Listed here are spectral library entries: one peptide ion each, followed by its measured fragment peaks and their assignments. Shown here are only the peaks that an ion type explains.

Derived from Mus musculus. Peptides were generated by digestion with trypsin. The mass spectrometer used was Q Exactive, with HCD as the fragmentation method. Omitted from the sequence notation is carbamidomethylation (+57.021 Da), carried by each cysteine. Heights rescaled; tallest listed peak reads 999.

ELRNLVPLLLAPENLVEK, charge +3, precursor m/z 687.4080
147.113	117 y1
183.149	158 int. PL-CO
199.181	82 int. LL-CO
211.144	173 int. PL
215.140	92 a2
227.103	43 int. PE
227.176	39 int. LL
258.146	101 y2-H2O
276.156	47 y2
324.228	174 int. PLL
363.219	39 b6++
375.225	47 y3
411.747	289 b7++
414.727	332 y7++
450.246	51 y8++
454.231	136 int. PENL
468.289	118 b8++
524.831	261 b9++
553.299	44 int. PENLV
602.355	75 y5
626.361	97 b5
697.434	90 a6
725.432	526 b6
828.447	999 y7
899.484	436 y8
935.569	464 b8
1012.568	275 y9
1048.657	483 b9
1161.745	77 b10
1232.784	88 b11
Match probability: 0.98